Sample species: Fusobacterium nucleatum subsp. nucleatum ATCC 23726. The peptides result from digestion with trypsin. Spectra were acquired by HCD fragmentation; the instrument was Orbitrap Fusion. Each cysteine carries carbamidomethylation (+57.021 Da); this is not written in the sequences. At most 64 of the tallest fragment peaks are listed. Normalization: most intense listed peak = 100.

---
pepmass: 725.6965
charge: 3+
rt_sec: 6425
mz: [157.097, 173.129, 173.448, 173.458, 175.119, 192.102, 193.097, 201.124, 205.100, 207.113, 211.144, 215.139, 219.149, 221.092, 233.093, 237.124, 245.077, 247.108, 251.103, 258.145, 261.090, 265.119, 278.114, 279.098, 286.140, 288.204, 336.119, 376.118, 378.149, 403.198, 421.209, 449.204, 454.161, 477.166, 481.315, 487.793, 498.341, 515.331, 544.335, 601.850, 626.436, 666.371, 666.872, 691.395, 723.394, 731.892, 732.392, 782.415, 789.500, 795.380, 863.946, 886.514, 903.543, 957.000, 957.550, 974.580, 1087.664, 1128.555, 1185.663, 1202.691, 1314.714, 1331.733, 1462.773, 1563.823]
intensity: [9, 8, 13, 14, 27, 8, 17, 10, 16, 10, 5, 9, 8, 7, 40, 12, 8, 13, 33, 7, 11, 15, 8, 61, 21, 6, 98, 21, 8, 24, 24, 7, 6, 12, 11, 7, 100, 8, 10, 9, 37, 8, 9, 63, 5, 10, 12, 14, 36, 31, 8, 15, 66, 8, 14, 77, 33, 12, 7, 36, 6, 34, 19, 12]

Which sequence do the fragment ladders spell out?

The precursor ion at m/z 725.6965 carries charge 3+, so its neutral mass is 2174.068 Da.

y series from the C-terminal end, starting value H2O + H+ (19.018):
y1 175.119: +156.101 = R
y2 288.204: +113.085 = L/I
y4 498.341: +210.137 = possibly L/I + P
y5 626.436: +128.095 = K
y6 789.500: +163.064 = Y
y7 903.543: +114.043 = N
y8 974.580: +71.037 = A
y9 1087.664: +113.084 = L/I
y10 1202.691: +115.027 = D
y11 1331.733: +129.042 = E
y12 1462.773: +131.040 = M
y13 1563.823: +101.050 = T
Last y -> MH+ (whole peptide): 611.25 = an unassigned stretch

The b-ion series, read from the N-terminus, with a start of 1.007 (one proton):
b2 279.098: +278.091 = possibly D + Y, or F + M, or M + M(+15.99)
b3 336.119: +57.021 = G
b4 449.204: +113.085 = L/I

From b 449.204, y 1563.823 and the neutral mass: 163.06 = Y

Reading, N- to C-terminus: {278.091}GLYTMEDLANYK{210.137}LR (unresolved stretches are given as masses). L stands for leucine or isoleucine, which have the same mass.

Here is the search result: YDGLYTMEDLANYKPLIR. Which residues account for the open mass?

YD accounts for the 278.091 gap (calc. 278.090).
PL accounts for the 210.137 gap (calc. 210.137).
Peptide mass: 2174.072 Da (calculated).

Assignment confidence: confident
Explained peaks: 175.119 [y1], 205.100 [int(TM-CO)], 211.144 [int(PL)], 233.093 [int(TM)], 237.124 [int(YT-CO)], 245.077 [int(ED)], 247.108 [int(YT-H2O)], 251.103 [a2], 261.090 [b2-H2O], 265.119 [int(YT)], 278.114 [int(NY)], 279.098 [b2], 286.140 [int(DGL)], 288.204 [y2], 336.119 [b3], 376.118 [int(MED)], 421.209 [a4], 449.204 [b4], 477.166 [int(TMED)], 481.315 [y4-NH3], 487.793 [y8++], 498.341 [y4], 544.335 [y9++], 601.850 [y10++], 626.436 [y5], 666.371 [y11++], 666.872 [y11++ 13C], 731.892 [y12++], 732.392 [y12++ 13C], 782.415 [y13++], 789.500 [y6], 863.946 [y14++], 886.514 [y7-NH3], 903.543 [y7], 957.550 [y8-NH3], 974.580 [y8], 1087.664 [y9], 1185.663 [y10-NH3], 1202.691 [y10], 1314.714 [y11-NH3], 1331.733 [y11], 1462.773 [y12], 1563.823 [y13]